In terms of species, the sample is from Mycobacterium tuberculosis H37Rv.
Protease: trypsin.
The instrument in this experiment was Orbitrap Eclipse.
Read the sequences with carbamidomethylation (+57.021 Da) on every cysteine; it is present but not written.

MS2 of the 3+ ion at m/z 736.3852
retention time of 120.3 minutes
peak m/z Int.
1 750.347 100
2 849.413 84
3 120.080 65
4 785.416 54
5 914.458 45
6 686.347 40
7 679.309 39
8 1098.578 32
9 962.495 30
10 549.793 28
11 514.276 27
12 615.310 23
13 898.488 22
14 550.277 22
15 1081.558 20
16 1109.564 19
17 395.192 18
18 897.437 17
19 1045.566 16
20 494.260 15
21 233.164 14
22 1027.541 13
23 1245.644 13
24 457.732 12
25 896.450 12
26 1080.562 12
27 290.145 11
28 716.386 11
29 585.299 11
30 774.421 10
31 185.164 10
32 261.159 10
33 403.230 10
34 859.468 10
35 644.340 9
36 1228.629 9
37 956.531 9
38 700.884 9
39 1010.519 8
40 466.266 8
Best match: LNTQQSLELAFLVAEM(ox)LRD (0.99)
Mods: oxidation on M16
Precursor mass error: +1.5 ppm
Matched intensity: 76%
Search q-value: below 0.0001
Organism: Mycobacterium tuberculosis
Order taken from the database: L1-Q5, S6-L7, E15-M16, R18-D19
Ion assignments: 120.080 is immonium F, 233.164 is int FL-CO, 261.159 is int FL, 290.145 is y2, 403.230 is y3, 585.299 is b5, 615.310 is y5-CH4SO, 679.309 is y5, 686.347 is y6-CH4SO, 750.347 is y6, 785.416 is b7, 849.413 is y7, 896.450 is b8-H2O, 897.437 is b8-NH3, 914.458 is b8, 962.495 is y8, 1010.519 is b9-NH3, 1027.541 is b9, 1045.566 is y9-CH4SO, 1080.562 is b10-H2O, 1081.558 is b10-NH3, 1098.578 is b10, 1109.564 is y9, 1228.629 is b11-NH3, 1245.644 is b11